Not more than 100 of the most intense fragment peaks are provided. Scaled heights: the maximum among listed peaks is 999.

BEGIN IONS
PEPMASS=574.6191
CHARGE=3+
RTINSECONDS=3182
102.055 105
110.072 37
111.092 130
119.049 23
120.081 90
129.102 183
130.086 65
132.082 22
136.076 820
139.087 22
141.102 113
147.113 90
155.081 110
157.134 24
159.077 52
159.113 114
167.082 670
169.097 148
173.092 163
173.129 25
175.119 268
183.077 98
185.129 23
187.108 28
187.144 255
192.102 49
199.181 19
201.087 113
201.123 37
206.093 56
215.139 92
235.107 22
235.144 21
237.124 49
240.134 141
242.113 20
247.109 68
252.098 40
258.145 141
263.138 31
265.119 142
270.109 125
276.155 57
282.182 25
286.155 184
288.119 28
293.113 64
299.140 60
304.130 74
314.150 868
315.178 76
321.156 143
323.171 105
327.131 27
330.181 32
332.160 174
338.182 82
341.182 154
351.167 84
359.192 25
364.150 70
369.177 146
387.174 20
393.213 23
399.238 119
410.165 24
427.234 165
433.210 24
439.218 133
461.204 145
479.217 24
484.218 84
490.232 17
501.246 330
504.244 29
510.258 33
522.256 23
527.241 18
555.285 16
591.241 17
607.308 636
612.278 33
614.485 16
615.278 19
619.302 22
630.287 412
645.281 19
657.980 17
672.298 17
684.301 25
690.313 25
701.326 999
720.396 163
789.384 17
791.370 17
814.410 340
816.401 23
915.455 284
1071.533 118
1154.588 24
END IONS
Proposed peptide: EASVYTGVTLAEYYR
Confidence: 99%
Modified residues: none
Theoretical neutral mass: 1720.8308 Da
Precursor mass error: +2.7 ppm
Bond coverage: 9 of 14
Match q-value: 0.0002
Precursor neutral mass: 1720.835 Da
Fragment matches: 175.119 [y1]; 338.182 [y2]; 501.246 [y3]; 630.287 [y4]; 701.326 [y5]; 351.167 [y5++]; 814.410 [y6]; 915.455 [y7]; 201.087 [b2]; 288.119 [b3]; 321.156 [y2-NH3]; 484.218 [y3-NH3]; 612.278 [y4-H2O]; 684.301 [y5-NH3]; 1154.588 [y10-H2O]; 183.077 [b2-H2O]; 270.109 [b3-H2O]; 369.177 [b4-H2O]; 690.313 [b7-H2O]; 789.384 [b8-H2O]; 102.055 [a1]; 173.092 [a2]; 157.134 [int LA-CO]; 159.077 [int AS]; 159.113 [int SV-CO]; 169.097 [int SV-H2O]; 173.129 [int VT-CO]; 185.129 [int LA]; 187.108 [int SV]; 187.144 [int TL-CO]; 201.123 [int VT]; 215.139 [int TL]; 235.144 [int VY-CO]; 237.124 [int YT-CO]; 240.134 [int ASV-H2O]; 247.109 [int YT-H2O]; 258.145 [int ASV]; 263.138 [int VY]; 265.119 [int YT]; 293.113 [int EY]; 299.140 [int YY-CO]; 327.131 [int YY]; 359.192 [int TGVT]; 364.150 [int AEY]; 136.076 [imm Y]

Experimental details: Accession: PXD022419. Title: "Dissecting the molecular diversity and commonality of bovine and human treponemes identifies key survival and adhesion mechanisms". Experimental condition: organism: Treponema pedis; material: cell pellet. Proteolysis: trypsin. The mass spectrometer used for acquisition was Q Exactive.